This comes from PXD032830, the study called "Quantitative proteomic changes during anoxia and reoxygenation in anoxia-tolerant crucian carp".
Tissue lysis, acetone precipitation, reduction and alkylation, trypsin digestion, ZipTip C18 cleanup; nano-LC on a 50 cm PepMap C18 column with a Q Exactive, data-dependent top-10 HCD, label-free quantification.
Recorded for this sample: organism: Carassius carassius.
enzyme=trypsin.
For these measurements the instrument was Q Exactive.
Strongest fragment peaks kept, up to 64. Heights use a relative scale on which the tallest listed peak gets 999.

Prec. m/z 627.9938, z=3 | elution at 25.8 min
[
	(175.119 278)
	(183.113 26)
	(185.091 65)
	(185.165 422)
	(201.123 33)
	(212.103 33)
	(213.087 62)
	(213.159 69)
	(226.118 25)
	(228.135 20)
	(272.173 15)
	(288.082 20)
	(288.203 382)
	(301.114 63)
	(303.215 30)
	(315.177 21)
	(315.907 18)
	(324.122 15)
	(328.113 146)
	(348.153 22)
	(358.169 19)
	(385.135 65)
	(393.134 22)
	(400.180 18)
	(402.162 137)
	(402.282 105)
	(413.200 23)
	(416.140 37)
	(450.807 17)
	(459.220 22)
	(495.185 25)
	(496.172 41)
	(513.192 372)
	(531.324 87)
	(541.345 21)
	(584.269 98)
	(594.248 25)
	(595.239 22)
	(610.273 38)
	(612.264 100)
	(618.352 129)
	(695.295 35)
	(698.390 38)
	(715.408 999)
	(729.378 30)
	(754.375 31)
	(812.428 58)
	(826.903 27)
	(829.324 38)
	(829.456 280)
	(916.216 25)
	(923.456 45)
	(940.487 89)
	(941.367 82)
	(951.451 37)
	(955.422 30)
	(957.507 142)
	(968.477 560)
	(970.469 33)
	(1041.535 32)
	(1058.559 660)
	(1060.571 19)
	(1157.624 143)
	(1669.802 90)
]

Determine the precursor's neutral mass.
1880.960 Da, found by subtracting 1.00728 from the m/z and multiplying the difference by 3.

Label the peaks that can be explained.
- 715.408: y6
- 1058.559: y9
- 185.165: a2
- 513.192: internal PDDGQ
- 829.456: y7
- 175.119: y1
- 328.113: internal PDD
- 1157.624: y10
- 957.507: y8
- 618.352: y5
- 402.282: y3
- 612.264: internal PDDGQV
- 1669.802: y15
- 940.487: y8-NH3
- 531.324: y4
- 213.159: b2
- 185.091: internal PS
- 385.135: internal PDDG
- 301.114: internal DGQ
- 213.087: internal PD
- 812.428: y7-NH3
- 698.390: y6-NH3
- 416.140: internal DDGQ
- 212.103: internal NP
- 201.123: internal VT
- 1041.535: y9-NH3
- 729.378: y13++
- 303.215: y2
- 826.903: y15-NH3++
- 183.113: internal VT-H2O
- 413.200: internal PSEV
- 288.082: internal DDG
- 228.135: internal QV
- 400.180: internal DGQV

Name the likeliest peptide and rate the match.
VIPDDGQVTQNPSEVKR
Certainty: 99%
Alternative assignments: none in contention

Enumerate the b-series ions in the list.
b2.